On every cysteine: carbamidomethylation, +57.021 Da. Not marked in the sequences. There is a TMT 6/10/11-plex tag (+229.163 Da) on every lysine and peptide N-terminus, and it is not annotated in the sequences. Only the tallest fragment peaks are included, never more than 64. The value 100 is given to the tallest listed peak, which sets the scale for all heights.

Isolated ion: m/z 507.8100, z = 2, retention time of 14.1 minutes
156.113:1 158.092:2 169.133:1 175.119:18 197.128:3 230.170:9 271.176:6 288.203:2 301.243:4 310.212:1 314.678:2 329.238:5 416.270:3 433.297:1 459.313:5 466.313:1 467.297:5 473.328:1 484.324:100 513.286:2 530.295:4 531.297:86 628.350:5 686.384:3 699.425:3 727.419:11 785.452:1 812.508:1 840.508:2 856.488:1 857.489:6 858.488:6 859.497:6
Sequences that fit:
- VSDPVIR - confident, 99%
Molecular formula: C42[13C]4H80N11[15N]O13
Mass error: -1.8 ppm
Intensity explained: 89%
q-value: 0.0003
Species: Chaetomium thermophilum
Stretches of unproven order: none
Explained peaks: 158.092 y1-NH3, 169.133 internal PV-CO, 175.119 y1, 197.128 internal PV, 230.170 intact tag, 271.176 y2-NH3, 288.203 y2, 301.243 a1, 310.212 internal PVI, 329.238 b1, 416.270 b2, 466.313 y4-H2O, 467.297 y4-NH3, 484.324 y4, 513.286 b3-H2O, 531.297 b3, 628.350 b4, 686.384 y6, 699.425 a5, 727.419 b5, 812.508 a6, 840.508 b6

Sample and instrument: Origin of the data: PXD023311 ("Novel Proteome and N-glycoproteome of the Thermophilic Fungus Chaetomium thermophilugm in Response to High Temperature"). Organism(s): Thermochaetoides thermophila. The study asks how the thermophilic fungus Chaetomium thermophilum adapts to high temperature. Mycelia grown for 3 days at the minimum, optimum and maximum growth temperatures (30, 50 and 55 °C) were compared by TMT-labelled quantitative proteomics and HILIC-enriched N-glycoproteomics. Mycelium ground in liquid nitrogen, phenol extraction, trypsin digestion, TMT-10plex labelling, high-pH reversed-phase fractionation; HILIC glycopeptide enrichment with PNGase F deglycosylation; nanoLC-MS/MS data-dependent acquisition on Orbitrap. Recorded for this sample: strain: CGMCC 3.17990; material: mycelium; medium: CCM medium; time: 3 days growth; temperature: 30, 50 and 55 °C mixed in one TMT set; fraction: 1. The peptides result from digestion with trypsin. The peptide ions were fragmented by HCD; the mass spectrometer was Q Exactive Plus.